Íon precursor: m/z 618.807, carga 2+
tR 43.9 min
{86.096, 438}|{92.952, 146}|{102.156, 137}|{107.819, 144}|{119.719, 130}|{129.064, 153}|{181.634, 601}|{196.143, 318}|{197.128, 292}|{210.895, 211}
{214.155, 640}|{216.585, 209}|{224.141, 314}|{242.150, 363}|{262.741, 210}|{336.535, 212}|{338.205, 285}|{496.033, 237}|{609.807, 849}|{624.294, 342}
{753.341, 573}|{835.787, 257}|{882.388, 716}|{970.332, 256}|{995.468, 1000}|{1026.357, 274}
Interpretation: QIIEEADQYK, 90%
Mods: none; Elemental formula: C54H85N13O20; Calculated monoisotopic mass: 1235.6034 Da; Explained intensity: 59%; Bond coverage: 4 of 9; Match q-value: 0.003
Peak annotations: {"y5": 624.294, "y6 +E": 753.341, "y7 +E": 882.388, "y8 +I": 995.468, "b2 +QI": 242.150, "b2-H2O": 224.141, "b3-NH3": 338.205, "a2": 214.155, "prec-H2O++": 609.807, "imm L/I": 86.096}

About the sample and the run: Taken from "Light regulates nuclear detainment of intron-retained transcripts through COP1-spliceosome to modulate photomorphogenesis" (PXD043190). Material from Arabidopsis thaliana was analysed. Conditions of this sample: genotype: DCS1 overexpression (YFP tag); treatment: immunoprecipitation bait DCS1 (YFP tag). The digesting enzyme was trypsin. Measured on Orbitrap Fusion (HCD).